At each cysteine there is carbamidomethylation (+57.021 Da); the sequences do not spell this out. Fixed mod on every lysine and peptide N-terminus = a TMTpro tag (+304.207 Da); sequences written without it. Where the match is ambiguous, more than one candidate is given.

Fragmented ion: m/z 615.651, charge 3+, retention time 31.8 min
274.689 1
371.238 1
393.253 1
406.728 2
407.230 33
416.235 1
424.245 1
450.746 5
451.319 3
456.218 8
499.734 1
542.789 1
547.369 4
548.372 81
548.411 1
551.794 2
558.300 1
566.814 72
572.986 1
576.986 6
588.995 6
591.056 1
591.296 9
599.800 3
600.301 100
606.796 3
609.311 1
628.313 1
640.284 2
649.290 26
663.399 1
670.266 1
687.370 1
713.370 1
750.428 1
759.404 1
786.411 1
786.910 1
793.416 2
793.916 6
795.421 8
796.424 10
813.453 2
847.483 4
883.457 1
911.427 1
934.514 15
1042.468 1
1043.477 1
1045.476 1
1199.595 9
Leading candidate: S(+79.97)RPADSPSDPK
Confidence: very high, 99%
Not ruled out: none
Modifications: phosphorylation on S1 | Calculated monoisotopic mass: 1843.9326 Da | Intensity explained: 66% | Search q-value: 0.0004 | Protein: Isoform 5 of Formin-1 (Fmn1, Q05860-5) | Organism: Mus musculus | Neutral mass: 1843.931 Da
Assigned peaks: 451.32 y1; 548.37 y2; 274.69 y2²⁺; 663.40 y3; 750.43 y4; 847.48 y5; 424.25 y5²⁺; 934.51 y6; 687.37 y10²⁺; 628.31 b2; 911.43 b5; 456.22 b5²⁺; 499.73 b6²⁺; 649.29 b9²⁺; 813.45 b5-H3PO4; 407.23 b5-H3PO4²⁺; 450.75 b6-H3PO4²⁺; 542.79 b8-H3PO4²⁺; 1199.60 b9-H3PO4; 600.30 b9-H3PO4²⁺; 640.28 b9-H2O²⁺

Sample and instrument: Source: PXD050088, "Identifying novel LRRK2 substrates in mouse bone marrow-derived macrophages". Taxon: Mus musculus. Cells lysed in urea buffer, reduced, alkylated, digested with LysC and trypsin, TMTpro 16-plex labelled and pooled. Phosphopeptides enriched by sequential metal oxide affinity chromatography (SMOAC), basic reversed-phase fractionated, analysed on an Orbitrap Eclipse with HCD MS2 or SPS MS3. Sample conditions: material: bone marrow-derived macrophages. Enzyme: trypsin. Mass spectrometer: Orbitrap Eclipse. Fragmentation method: CID.